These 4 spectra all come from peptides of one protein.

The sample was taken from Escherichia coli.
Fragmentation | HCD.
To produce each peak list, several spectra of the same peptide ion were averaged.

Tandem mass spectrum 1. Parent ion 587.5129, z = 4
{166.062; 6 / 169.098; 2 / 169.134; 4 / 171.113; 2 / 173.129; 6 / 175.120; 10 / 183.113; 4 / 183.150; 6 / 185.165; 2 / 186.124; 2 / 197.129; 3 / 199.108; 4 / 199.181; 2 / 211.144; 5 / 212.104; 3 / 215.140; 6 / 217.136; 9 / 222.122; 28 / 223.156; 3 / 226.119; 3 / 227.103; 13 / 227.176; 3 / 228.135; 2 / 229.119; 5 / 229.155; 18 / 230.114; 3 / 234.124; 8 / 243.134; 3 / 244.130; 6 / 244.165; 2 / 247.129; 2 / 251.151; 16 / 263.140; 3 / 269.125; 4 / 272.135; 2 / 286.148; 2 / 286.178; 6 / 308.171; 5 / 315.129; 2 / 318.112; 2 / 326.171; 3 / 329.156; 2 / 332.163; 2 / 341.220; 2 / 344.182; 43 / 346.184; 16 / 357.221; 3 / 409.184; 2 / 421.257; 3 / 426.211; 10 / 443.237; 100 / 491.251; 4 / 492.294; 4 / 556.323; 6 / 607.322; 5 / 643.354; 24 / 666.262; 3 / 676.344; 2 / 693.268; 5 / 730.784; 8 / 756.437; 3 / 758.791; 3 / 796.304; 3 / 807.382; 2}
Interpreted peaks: 171.113 (internal GL), 175.120 (y1), 183.150 (internal LP-CO), 211.144 (internal LP), 222.122 (y4++), 223.156 (a2), 251.151 (b2), 269.125 (internal PGN), 272.135 (y2-NH3), 308.171 (b3), 315.129 (internal QGE), 318.112 (internal GEM), 329.156 (y3-NH3), 332.163 (internal MIS), 346.184 (y3), 421.257 (b4), 426.211 (y4-NH3), 443.237 (y4), 492.294 (b5), 556.323 (y5), 607.322 (b6), 643.354 (y6), 666.262 (b10++), 730.784 (b11++), 756.437 (y7), 796.304 (b12++)
Suggested sequence: IHGLADC(+305.07)MQGEMISLPGNR
How sure: 99%

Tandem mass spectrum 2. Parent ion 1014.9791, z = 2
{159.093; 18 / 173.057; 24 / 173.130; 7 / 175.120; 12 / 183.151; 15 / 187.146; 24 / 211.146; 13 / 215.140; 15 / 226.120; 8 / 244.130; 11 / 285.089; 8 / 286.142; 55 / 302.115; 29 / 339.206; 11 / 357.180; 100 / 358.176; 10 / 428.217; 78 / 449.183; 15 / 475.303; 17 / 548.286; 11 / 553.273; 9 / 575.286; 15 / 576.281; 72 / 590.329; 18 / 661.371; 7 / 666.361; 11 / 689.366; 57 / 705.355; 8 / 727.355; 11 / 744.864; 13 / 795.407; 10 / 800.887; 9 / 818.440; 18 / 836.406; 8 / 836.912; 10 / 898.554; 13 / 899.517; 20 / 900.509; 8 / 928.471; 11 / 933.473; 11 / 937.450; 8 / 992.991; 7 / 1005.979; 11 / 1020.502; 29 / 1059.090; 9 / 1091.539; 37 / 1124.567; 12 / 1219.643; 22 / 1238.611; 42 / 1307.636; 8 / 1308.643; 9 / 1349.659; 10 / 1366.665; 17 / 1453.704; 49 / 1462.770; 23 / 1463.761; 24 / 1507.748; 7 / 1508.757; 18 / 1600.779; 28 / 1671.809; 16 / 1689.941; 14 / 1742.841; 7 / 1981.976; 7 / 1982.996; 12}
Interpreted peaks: 475.303 (y4), 590.329 (y5), 705.355 (y6), 727.355 (y13++), 800.887 (y14++), 818.440 (y7), 836.406 (y15++), 836.912 (y15++ 13C), 928.471 (y17++), 933.473 (y8), 1005.979 (precursor-H2O++), 1020.502 (y9), 1091.539 (y10), 1238.611 (y11), 1349.659 (y12-NH3), 1366.665 (y12), 1453.704 (y13), 1600.779 (y14), 1671.809 (y15), 1742.841 (y16)
Suggested sequence: E(+43.99)LAAFSQFASDLDDATRK
How sure: 99%

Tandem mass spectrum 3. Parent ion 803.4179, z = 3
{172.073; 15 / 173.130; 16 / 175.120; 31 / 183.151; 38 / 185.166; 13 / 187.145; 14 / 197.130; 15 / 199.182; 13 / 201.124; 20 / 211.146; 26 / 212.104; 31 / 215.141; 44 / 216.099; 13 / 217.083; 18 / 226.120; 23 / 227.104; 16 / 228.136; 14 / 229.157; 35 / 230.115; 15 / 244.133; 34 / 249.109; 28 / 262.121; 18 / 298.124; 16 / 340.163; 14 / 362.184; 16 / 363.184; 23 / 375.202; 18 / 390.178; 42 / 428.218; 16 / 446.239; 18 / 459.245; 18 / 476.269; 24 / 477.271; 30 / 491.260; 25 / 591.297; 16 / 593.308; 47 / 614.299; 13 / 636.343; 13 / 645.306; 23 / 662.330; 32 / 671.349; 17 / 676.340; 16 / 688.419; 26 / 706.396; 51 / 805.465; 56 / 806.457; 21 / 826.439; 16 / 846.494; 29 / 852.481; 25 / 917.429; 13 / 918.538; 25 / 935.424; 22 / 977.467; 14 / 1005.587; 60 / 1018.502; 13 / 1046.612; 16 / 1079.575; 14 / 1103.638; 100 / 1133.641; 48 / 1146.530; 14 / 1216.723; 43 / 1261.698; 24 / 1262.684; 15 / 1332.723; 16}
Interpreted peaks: 172.073 (b1), 175.120 (y1), 375.202 (y3), 446.239 (y4), 491.260 (internal KQYA), 591.297 (b4), 593.308 (y5), 614.299 (internal PMSVAQ), 645.306 (b5-NH3), 662.330 (b5), 706.396 (y6), 805.465 (y7), 806.457 (y7 13C), 918.538 (y8), 977.467 (b8), 1005.587 (y9), 1133.641 (y10), 1261.698 (y11), 1262.684 (y11 13C), 1332.723 (y12)
Suggested sequence: (+43.01)-QKQYAPMSVAQQSLVLFAAER
How sure: 90%
Other candidates: QK(+43.01)QYAPMSVAQQSLVLFAAER (prob. 10%)
The fragments leave the site open.

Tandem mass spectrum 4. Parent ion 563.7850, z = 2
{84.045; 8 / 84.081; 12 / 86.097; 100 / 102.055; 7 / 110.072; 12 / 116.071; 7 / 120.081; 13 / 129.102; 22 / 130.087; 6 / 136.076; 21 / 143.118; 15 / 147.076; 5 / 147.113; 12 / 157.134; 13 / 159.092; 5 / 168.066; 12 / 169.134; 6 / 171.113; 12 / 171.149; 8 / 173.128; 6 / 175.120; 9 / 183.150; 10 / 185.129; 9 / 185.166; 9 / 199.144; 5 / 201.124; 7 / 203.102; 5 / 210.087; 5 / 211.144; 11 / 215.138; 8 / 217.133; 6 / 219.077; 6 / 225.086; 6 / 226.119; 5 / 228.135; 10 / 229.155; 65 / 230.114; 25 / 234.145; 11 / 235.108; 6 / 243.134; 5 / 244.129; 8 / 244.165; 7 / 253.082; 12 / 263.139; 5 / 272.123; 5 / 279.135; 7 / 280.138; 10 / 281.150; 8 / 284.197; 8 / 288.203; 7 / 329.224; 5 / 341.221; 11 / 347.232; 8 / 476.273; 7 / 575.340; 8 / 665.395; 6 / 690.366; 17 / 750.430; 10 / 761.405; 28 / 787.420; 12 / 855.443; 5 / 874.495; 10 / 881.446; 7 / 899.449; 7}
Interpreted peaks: 84.045 (immonium E-H2O), 84.081 (immonium K-NH3), 86.097 (immonium L/I), 102.055 (immonium E), 129.102 (y1-H2O), 130.087 (y1-NH3), 136.076 (immonium Y), 147.113 (y1), 225.086 (a2), 234.145 (y2), 253.082 (b2), 329.224 (y3-H2O), 347.232 (y3), 476.273 (y4), 575.340 (y5), 690.366 (y6), 761.405 (y7), 874.495 (y8)
Suggested sequence: GY(+31.99)LADVELSK
How sure: 99%

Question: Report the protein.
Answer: ATP synthase subunit alpha (atpA, P0ABB0).

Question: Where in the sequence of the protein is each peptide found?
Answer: IHGLADCMQGEMISLPGNR (41-59), ELAAFSQFASDLDDATRK (402-419), QKQYAPMSVAQQSLVLFAAER (433-453), GYLADVELSK (454-463).

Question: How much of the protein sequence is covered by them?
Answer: 13%, that is 68 of 513 residues.